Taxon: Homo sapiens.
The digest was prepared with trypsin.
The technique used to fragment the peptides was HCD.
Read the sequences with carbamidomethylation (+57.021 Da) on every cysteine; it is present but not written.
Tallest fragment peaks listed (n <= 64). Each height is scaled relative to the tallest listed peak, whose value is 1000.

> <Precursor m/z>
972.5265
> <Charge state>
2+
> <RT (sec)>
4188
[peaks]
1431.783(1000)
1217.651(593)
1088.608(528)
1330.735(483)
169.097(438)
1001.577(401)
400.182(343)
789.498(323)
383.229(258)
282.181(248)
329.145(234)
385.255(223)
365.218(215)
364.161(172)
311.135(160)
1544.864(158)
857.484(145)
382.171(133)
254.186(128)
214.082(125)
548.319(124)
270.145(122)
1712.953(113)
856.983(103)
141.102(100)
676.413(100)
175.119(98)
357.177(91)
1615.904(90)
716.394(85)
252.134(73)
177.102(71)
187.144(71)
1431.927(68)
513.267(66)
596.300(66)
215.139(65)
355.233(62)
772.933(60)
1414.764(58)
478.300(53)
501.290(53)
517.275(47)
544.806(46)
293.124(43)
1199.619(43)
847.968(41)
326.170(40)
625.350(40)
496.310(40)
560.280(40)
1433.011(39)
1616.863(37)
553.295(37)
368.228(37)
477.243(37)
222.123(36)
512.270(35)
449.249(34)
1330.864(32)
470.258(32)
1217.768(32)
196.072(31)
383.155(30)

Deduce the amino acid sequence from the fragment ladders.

With a charge of 2+, the precursor at m/z 972.5265 amounts to 1943.038 Da as a neutral molecule.

In the y series, reading runs from the C-terminus and begins at water plus a proton (19.018):
y1 175.119: +156.101 = R
y3 385.255: +210.136 = a gap that could be L/I + P
y4 548.319: +163.064 = Y
y5 676.413: +128.094 = K
y6 789.498: +113.085 = L/I
y8 1001.577: +212.079 = a gap that could be D + P
y9 1088.608: +87.031 = S
y10 1217.651: +129.043 = E
y11 1330.735: +113.084 = L/I
y12 1431.783: +101.048 = T
y13 1544.864: +113.081 = L/I
y14 1615.904: +71.040 = A
y15 1712.953: +97.049 = P
Intact peptide (MH+) less the final y ion: 231.09 = an open gap

b ions read from the N-terminal end; the starting point is a proton (1.007):
b ion 329.145: +328.138 = an open gap
b ion 400.182: +71.037 = A
b ion 513.267: +113.085 = L/I

The steps fix (231.09 Da)PALTLES(212.079 Da)LKY(210.136 Da)R, where a mass stands for residues that they leave open. Read L as L or I.

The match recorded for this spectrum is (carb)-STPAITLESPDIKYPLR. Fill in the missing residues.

231.09 Da is (carb)-ST, whose residues add up to 231.086.
212.079 Da is PD, whose residues add up to 212.080.
210.136 Da is PL, whose residues add up to 210.137.
Peptide mass: 1943.036 Da (calculated).

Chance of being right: 99%
Matched peaks:
175.12	y1
385.26	y3
548.32	y4
676.41	y5
789.50	y6
1001.58	y8
501.29	y8++
1088.61	y9
544.81	y9++
1217.65	y10
1330.74	y11
1431.78	y12
716.39	y12++
1544.86	y13
772.93	y13++
1615.90	y14
1712.95	y15
856.98	y15++
329.15	b3
400.18	b4
513.27	b5
368.23	y3-NH3
1414.76	y12-NH3
214.08	b2-H2O
311.14	b3-H2O
382.17	b4-H2O
596.30	b6-H2O
141.10	int(PA-CO)
169.10	int(PA)
187.14	int(IT-CO)
215.14	int(IT)
252.13	int(TPA-H2O)
270.15	int(TPA)
282.18	int(PAI)
326.17	int(PDI)
383.23	int(TPAI)
496.31	int(PAITL)
625.35	int(PAITLE)
857.48	y15++ iso1